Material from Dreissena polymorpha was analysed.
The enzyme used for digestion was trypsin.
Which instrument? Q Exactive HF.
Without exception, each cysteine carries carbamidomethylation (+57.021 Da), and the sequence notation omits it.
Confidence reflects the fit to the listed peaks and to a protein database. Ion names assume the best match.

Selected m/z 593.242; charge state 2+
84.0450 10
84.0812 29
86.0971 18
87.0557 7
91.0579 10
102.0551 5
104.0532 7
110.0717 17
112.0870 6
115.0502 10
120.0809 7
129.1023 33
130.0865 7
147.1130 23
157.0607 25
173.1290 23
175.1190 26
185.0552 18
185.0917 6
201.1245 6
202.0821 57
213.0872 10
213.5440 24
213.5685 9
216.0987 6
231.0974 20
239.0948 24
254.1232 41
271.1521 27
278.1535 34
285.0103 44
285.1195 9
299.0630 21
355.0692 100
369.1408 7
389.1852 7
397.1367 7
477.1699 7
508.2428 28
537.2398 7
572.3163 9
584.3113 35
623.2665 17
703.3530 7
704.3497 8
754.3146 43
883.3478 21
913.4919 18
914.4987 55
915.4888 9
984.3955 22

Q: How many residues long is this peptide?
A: Residue count: 10.

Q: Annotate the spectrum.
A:
147.1130 → y1 +K
278.1535 → y2 +M
508.2428 → y4 +TE
623.2665 → y5 +D
754.3146 → y6 +M
883.3478 → y7 +E
984.3955 → y8 +T
202.0821 → b2 +SN
129.1023 → y1-H2O
130.0865 → y1-NH3
389.1852 → y3-H2O
369.1408 → y6-NH3^2
185.0552 → b2-NH3
285.1195 → b3-H2O
84.0450 → E-H2O immonium
84.0812 → K-NH3 immonium
87.0557 → N immonium
102.0551 → E immonium
104.0532 → M immonium

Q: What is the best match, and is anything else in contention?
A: SNTEMDTEMK (99%)

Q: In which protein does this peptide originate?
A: Uncharacterized protein (DPMN_138175, A0A9D4JFD3), residues 86 to 95; the same sequence is also encoded elsewhere (other genes: 1).